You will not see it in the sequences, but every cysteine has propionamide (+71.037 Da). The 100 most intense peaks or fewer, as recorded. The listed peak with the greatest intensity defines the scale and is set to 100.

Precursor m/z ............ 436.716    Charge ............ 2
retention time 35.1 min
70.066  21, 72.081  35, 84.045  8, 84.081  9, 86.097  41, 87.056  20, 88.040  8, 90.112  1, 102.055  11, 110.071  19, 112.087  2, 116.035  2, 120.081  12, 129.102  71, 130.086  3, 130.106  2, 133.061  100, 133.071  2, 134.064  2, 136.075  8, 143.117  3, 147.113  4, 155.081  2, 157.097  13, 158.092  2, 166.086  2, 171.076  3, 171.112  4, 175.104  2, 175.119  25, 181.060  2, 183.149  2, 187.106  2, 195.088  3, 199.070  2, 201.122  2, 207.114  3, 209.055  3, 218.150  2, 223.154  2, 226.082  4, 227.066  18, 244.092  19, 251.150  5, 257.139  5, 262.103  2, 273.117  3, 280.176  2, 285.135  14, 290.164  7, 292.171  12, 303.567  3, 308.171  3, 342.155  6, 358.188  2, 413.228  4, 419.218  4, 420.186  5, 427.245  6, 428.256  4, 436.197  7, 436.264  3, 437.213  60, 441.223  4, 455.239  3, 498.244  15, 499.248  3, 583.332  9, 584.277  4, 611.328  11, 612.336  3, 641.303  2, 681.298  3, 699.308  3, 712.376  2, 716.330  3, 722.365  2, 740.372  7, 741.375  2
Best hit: GVFHGIEN, 98%
Molecular formula: C39H57N11O12; Theoretical neutral mass: 871.4188 Da; Share of listed intensity explained: 71%; Bonds covered: 6 of 7; From protein: Glutamate dehydrogenase 1, mitochondrial (GLUD1, P00366); Location: 275-282; Order not fixed by the main ion series: G1-V2
Fragment assignments:
* 72.08 = imm(V)
* 84.05 = imm(E-H2O)
* 86.10 = imm(L/I)
* 87.06 = imm(N)
* 102.06 = imm(E)
* 110.07 = imm(H)
* 116.04 = y1-NH3
* 120.08 = imm(F)
* 129.10 = a2
* 130.11 = a2 iso1
* 133.06 = y1
* 134.06 = y1 iso1
* 143.12 = int GI-CO
* 157.10 = b2
* 171.11 = int GI
* 195.09 = int HG
* 244.09 = y2-H2O
* 262.10 = y2
* 285.14 = y5++
* 308.17 = int HGI
* 342.16 = int FHG
* 413.23 = a4
* 437.21 = int HGIE
* 441.22 = b4
* 455.24 = int FHGI
* 498.24 = b5
* 499.25 = b5 iso1
* 583.33 = a6
* 611.33 = b6
* 612.34 = b6 iso1
* 699.31 = y6-NH3
* 712.38 = a7
* 716.33 = y6
* 722.37 = b7-H2O
* 740.37 = b7
* 741.38 = b7 iso1

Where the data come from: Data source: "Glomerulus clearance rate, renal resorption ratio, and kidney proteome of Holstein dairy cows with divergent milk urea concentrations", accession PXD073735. In terms of species, the sample is from Bos taurus. The sample: strain: German Holstein; material: kidney cortex and medulla; medium: total mixed ration, 15% crude protein. Proteins were proteolysed with trypsin. Acquisition was done on Q Exactive HF.